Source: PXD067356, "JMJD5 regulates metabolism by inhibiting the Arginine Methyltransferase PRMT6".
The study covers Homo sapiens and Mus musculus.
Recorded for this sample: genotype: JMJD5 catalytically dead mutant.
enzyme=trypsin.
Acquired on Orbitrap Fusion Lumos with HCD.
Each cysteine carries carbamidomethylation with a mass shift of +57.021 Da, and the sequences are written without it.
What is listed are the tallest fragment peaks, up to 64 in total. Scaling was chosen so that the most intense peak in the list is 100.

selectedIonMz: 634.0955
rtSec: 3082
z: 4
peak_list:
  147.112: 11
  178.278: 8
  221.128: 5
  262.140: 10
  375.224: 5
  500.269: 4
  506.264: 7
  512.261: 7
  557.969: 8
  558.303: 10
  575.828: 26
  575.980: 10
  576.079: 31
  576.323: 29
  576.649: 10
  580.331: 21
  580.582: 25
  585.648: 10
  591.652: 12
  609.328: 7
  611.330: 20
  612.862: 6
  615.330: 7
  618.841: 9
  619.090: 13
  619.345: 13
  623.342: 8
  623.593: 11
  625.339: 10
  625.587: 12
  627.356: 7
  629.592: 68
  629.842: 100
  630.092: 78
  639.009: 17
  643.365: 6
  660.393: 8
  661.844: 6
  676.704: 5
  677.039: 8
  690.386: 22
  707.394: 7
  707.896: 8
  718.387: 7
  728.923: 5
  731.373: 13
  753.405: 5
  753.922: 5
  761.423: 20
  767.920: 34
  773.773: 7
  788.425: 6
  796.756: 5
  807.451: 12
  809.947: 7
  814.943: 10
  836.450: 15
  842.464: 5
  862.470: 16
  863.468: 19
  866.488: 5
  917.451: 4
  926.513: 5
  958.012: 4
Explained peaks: {"y1 +K": 147.112, "y2 +D": 262.140, "y3 +L": 375.224, "y4 +M": 506.264, "y5 +L": 619.345, "y6 +A": 690.386, "y7 +A": 761.423, "y8 +T": 862.470, "y9++ +H": 500.269, "y16+++": 627.356, "y20++++": 580.331, "b11++": 661.844, "b12++ +L": 718.387, "b13++ +V": 767.920, "b14++ +H": 836.450, "b14+++": 557.969, "b15+++ +T": 591.652, "b16+++ +A": 615.330, "b17++ +A": 958.012, "b17+++": 639.009, "b18+++ +L": 676.704, "parent-H2O++++": 629.592, "parent-NH3++++": 629.842, "b14+++ M+1": 558.303, "y20++++ M+1": 580.582, "parent-NH3++++ M+1": 630.092, "b18+++ M+1": 677.039}
Best match: [+43.0058]-GDPLLDQRRLDLVHTAALMLDK
Probability: 0.55
Runners-up: another sequence or form (confidence 0.45)